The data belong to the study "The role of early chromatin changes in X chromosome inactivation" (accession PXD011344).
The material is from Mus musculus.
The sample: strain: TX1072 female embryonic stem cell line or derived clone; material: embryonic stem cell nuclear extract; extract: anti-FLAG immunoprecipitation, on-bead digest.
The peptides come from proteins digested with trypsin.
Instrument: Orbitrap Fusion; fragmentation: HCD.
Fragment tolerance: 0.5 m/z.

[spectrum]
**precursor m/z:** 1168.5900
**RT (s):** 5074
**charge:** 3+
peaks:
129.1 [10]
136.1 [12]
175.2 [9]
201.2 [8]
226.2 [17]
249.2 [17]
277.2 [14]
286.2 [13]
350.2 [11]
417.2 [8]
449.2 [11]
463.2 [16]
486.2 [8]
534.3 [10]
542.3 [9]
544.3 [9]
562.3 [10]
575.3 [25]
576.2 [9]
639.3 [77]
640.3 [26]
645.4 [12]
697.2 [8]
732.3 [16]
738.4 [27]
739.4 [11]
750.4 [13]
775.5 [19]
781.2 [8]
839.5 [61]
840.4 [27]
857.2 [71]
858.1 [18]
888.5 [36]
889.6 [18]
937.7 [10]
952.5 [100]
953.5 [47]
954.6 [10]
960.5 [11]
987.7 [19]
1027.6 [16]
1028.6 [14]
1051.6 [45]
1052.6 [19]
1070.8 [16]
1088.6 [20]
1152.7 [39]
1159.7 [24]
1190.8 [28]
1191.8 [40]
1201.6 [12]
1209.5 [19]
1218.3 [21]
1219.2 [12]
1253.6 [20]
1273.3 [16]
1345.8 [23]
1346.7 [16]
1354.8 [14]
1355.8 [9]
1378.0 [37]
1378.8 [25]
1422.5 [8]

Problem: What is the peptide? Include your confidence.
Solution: LYGEVTSPLYPKPYPSDLETTTVITVPM(+15.99)GYR, probability 99%

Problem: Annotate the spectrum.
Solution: {"y1": 175.2, "y4": 542.3, "y5": 639.3, "y6": 738.4, "y7": 839.5, "y8": 952.5, "y9": 1051.6, "y10": 1152.7, "y11": 1253.6, "y12": 1354.8, "y24++": 1378.0, "b2": 277.2, "b4": 463.2, "b5": 562.3, "b7": 750.4, "b9": 960.5, "b5-H2O": 544.3, "b6-H2O": 645.4, "b7-H2O": 732.3, "b22-H2O++": 1218.3, "a2": 249.2, "a5": 534.3, "Imm-Y": 136.1, "y5 isotope": 640.3, "y6 isotope": 739.4, "y7 isotope": 840.4, "y8 isotope": 953.5, "y9 isotope": 1052.6, "y12 isotope": 1355.8}